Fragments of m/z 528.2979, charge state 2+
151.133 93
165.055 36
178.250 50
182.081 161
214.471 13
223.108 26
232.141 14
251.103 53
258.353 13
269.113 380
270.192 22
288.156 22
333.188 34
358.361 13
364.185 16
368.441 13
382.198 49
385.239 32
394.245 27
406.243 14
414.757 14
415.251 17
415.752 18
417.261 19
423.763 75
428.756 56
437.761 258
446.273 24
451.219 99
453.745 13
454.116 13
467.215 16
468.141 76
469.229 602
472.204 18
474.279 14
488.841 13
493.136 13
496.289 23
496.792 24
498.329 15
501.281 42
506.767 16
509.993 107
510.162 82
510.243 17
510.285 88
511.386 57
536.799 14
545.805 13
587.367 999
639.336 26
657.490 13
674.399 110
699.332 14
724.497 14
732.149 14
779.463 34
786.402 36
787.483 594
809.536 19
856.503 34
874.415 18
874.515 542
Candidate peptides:
* RLFGISLSY (prob. 0.99)
Theoretical neutral mass: 1054.5811 Da
Intensity explained: 77%
Cleavages seen: 7 of 8
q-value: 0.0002
Stretches of unproven order: R1-L2
Assignments: b5 = 587.367 | y4 = 469.229 | b7 = 787.483 | b8 = 874.515 | y2 = 269.113 | b8²⁺ = 437.761 | y1 = 182.081 | b6 = 674.399 | y4-H2O = 451.219 | b8-H2O²⁺ = 428.756 | y2-H2O = 251.103 | y3 = 382.198 | y7 = 786.402 | b8-H2O = 856.503 | b7-H2O²⁺ = 385.239 | b7²⁺ = 394.245 | y6 = 639.336 | int SLS = 288.156 | b2 = 270.192 | b3 = 417.261 | y3-H2O = 364.185 | b4 = 474.279
Looks chimeric with: GTILIILTGR/2 at m/z 528.84, with y2 = 232.141 | y3 = 333.188 | y4 = 446.273 | b5 = 498.329 | b7 = 724.497

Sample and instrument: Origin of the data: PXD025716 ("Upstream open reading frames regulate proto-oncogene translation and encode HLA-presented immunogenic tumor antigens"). Sample organism: Homo sapiens. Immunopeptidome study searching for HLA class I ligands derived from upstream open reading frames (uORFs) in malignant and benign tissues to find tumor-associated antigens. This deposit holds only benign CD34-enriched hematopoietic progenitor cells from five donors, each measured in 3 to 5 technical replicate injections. The peptides under study were measured in the absence of a protease digestion step. The spectra were recorded with CID fragmentation.